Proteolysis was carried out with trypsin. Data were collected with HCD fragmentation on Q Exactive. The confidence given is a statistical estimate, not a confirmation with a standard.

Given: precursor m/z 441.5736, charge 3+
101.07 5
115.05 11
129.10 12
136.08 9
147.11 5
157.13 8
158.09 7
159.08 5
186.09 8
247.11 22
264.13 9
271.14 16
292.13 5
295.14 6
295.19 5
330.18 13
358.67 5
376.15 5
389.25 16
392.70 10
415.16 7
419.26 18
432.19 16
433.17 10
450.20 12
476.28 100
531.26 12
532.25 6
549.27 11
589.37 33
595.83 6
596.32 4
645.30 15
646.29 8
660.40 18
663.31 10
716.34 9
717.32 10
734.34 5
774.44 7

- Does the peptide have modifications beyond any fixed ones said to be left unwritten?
  Yes. To be listed: a diglycine remnant of ubiquitin on K10.

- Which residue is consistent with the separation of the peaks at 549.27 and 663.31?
  The gap amounts to 114.04; the matching residue is asparagine (N) at residue mass 114.04.

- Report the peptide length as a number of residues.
  11 residues.

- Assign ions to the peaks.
  147.11 -> y1, 389.25 -> y2, 476.28 -> y3, 589.37 -> y4, 295.19 -> y4(2+), 660.40 -> y5, 774.44 -> y6, 292.13 -> b2, 450.20 -> b4, 549.27 -> b5, 663.31 -> b6, 734.34 -> b7, 129.10 -> y1-H2O, 376.15 -> b3-NH3, 432.19 -> b4-H2O, 433.17 -> b4-NH3, 531.26 -> b5-H2O, 532.25 -> b5-NH3, 645.30 -> b6-H2O, 646.29 -> b6-NH3, 716.34 -> b7-H2O, 717.32 -> b7-NH3, 101.07 -> a1, 264.13 -> a2, 158.09 -> internal-NA-CO, 159.08 -> internal-TG, 186.09 -> internal-NA, 271.14 -> internal-GVN, 330.18 -> internal-SK(+114.04), 136.08 -> immonium Y

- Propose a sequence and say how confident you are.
  QYTGVNAISK(+114.04)K [0.99]

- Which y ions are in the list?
  y1, y2, y3, y4, y5 and y6.